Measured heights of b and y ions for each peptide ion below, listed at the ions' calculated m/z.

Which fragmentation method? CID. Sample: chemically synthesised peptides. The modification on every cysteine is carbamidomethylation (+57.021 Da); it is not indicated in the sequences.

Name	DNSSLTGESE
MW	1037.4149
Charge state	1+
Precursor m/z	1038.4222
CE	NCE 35
#mass/charge,Rel. Int.,label
364.135,1,y3
517.225,2,b5
522.204,50,y5
618.273,24,b6
635.288,20,y6
675.294,11,b7
722.320,16,y7
804.337,100,b8
809.352,22,y8
891.369,66,b9
923.395,6,y9
$$$$

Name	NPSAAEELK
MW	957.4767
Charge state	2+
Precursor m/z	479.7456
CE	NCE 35
#mass/charge,Rel. Int.,label
147.113,3,y1
212.103,21,b2
260.197,36,y2
299.135,4,b3
370.172,4,b4
374.198,10,y7++
389.239,14,y3
422.724,100,y8++
441.209,4,b5
518.282,16,y4
570.252,3,b6
589.319,41,y5
660.356,35,y6
699.294,30,b7
747.388,41,y7
812.378,5,b8
844.441,2,y8
$$$$

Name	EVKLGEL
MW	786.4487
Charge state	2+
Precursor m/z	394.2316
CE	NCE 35
#mass/charge,Rel. Int.,label
132.102,100,y1
318.166,33,y3
431.250,33,y4
559.345,42,y5
656.361,8,b6
$$$$

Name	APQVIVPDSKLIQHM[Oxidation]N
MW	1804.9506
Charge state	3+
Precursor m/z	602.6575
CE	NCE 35
#mass/charge,Rel. Int.,label
280.096,2,y2
297.156,4,b3
396.224,15,b4
417.155,6,y3
493.758,53,y8++
509.308,11,b5
545.214,7,y4
551.271,2,y9++
574.837,6,b11++
608.377,7,b6
649.332,26,y11++
658.298,5,y5
705.874,100,y12++
755.408,45,y13++
763.938,2,b14++
771.382,5,y6
819.438,60,y14++
820.456,16,b8
837.456,5,b15++
867.964,1,y15++
986.509,2,y8
1198.589,5,y10
$$$$

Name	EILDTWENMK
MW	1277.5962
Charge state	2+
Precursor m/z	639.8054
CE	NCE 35
#mass/charge,Rel. Int.,label
243.134,25,b2
278.153,10,y2
354.163,2,y5++
356.218,8,b3
392.196,44,y3
404.687,2,y6++
462.200,3,y7++
471.245,8,b4
518.742,49,y8++
521.239,66,y4
572.293,11,b5
575.284,10,y9++
707.318,85,y5
758.372,8,b6
808.366,87,y6
887.415,10,b7
923.393,100,y7
1001.457,3,b8
1036.477,67,y8
1132.498,10,b9
1149.561,3,y9
$$$$

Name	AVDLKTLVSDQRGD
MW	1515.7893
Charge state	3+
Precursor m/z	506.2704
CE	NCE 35
#mass/charge,Rel. Int.,label
171.113,7,b2
286.140,3,b3
295.630,2,y5++
339.146,22,y6++
347.167,2,y3
371.229,3,b7++
388.680,5,y7++
399.224,6,b4
420.763,11,b8++
445.222,2,y8++
464.279,4,b9++
475.226,9,y4
495.746,2,y9++
521.793,2,b10++
559.794,5,y10++
585.822,2,b11++
590.253,6,y5
616.336,10,y11++
663.872,2,b12++
673.849,100,y12++
677.285,22,y6
692.383,2,b13++
723.383,5,y13++
741.451,11,b7
776.353,2,y7
840.519,9,b8
$$$$

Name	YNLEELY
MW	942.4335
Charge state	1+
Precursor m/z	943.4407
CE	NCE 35
#mass/charge,Rel. Int.,label
278.114,2,b2
391.198,4,b3
520.240,13,b4
649.283,27,b5
666.334,3,y5
762.367,100,b6
780.377,4,y6
$$$$

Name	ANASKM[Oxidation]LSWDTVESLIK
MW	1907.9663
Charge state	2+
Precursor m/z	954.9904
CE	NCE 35
#mass/charge,Rel. Int.,label
460.313,21,y4
472.251,14,b5
589.356,21,y5
611.282,7,b11++
619.287,14,b6
688.424,14,y6
732.371,29,b7
768.854,14,b14++
783.416,29,y13++
789.472,71,y7
819.403,29,b8
825.396,21,b15++
826.932,21,y14++
862.450,43,y15++
881.938,14,b16++
904.499,57,y8
919.472,36,y16++
1005.482,21,b9
1090.578,57,y9
1120.509,36,b10
1177.610,100,y10
1221.557,7,b11
1290.694,64,y11
1320.625,14,b12
1437.729,64,y12
1449.668,21,b13
1649.784,7,b15
1762.868,7,b16
$$$$

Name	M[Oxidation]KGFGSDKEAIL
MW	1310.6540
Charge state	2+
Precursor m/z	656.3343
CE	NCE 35
#mass/charge,Rel. Int.,label
276.138,3,b2
480.228,5,b4
490.258,2,y9++
498.726,3,b9++
534.245,10,b10++
537.249,1,b5
573.361,5,y5
582.817,3,y11++
590.787,49,b11++
624.281,100,b6
739.308,5,b7
832.441,3,y8
867.403,2,b8
979.509,3,y9
996.445,1,b9
1036.531,5,y10
1067.483,4,b10
$$$$

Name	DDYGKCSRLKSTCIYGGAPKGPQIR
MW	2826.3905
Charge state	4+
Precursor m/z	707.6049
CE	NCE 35
#mass/charge,Rel. Int.,label
349.719,7,y6++
398.245,50,y7++
451.146,4,b4
462.275,7,y9++
490.785,11,y10++
491.706,7,b8++
513.314,18,y4
562.264,4,b14+++
570.336,75,y5
572.317,29,y11++
578.310,7,y16+++
612.296,25,b10++
616.005,4,y17+++
628.859,11,y12++
635.626,7,b16+++
654.633,11,b17+++
655.812,7,b11++
668.039,7,y18+++
678.312,4,b18+++
697.049,21,y19+++
698.431,36,y6
739.272,4,b6
750.393,93,y20+++
753.361,7,b20+++
759.398,25,y14++
772.368,11,b21+++
786.351,4,b13++
793.091,36,y21+++
795.484,82,y7
802.914,54,y15++
812.098,100,y22+++
826.304,7,b7
842.893,18,b14++
847.406,4,b23+++
866.521,57,y8
885.100,7,b24+++
904.795,4,y24+++
923.542,14,y9
924.424,14,b15++
952.935,7,b16++
980.564,18,y10
981.446,25,b17++
982.405,4,b8
1016.964,79,b18++
1143.627,11,y11
$$$$

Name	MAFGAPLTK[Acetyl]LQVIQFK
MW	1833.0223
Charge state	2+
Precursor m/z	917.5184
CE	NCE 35
#mass/charge,Rel. Int.,label
294.181,3,y2
350.153,1,b3
407.175,1,b4
422.240,8,y3
478.212,15,b5
535.324,10,y4
634.392,7,y5
678.916,30,y11++
688.349,5,b7
714.435,4,y12++
742.945,3,y13++
762.451,10,y6
770.931,3,b14++
789.396,3,b8
816.480,21,y14++
844.466,3,b15++
851.998,2,y15++
875.535,12,y7
959.502,5,b9
1045.641,9,y8
1072.586,7,b10
1146.688,14,y9
1200.645,5,b11
1259.772,2,y10
1299.713,10,b12
1356.825,100,y11
1412.797,12,b13
1427.862,4,y12
1484.884,5,y13
1540.856,5,b14
1687.924,3,b15
$$$$

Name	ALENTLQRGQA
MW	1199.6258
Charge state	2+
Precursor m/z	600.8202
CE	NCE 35
#mass/charge,Rel. Int.,label
185.128,6,b2
218.114,11,y2
275.135,6,y3
314.171,6,b3
387.217,3,y7++
428.214,4,b4
431.236,31,y4
444.238,2,y8++
463.756,9,b8++
492.267,21,b9++
508.760,21,y9++
529.262,16,b5
556.296,100,b10++
559.295,31,y5
565.302,10,y10++
642.346,12,b6
672.379,20,y6
770.404,14,b7
773.426,10,y7
887.469,19,y8
926.505,25,b8
983.527,29,b9
1016.512,7,y9
$$$$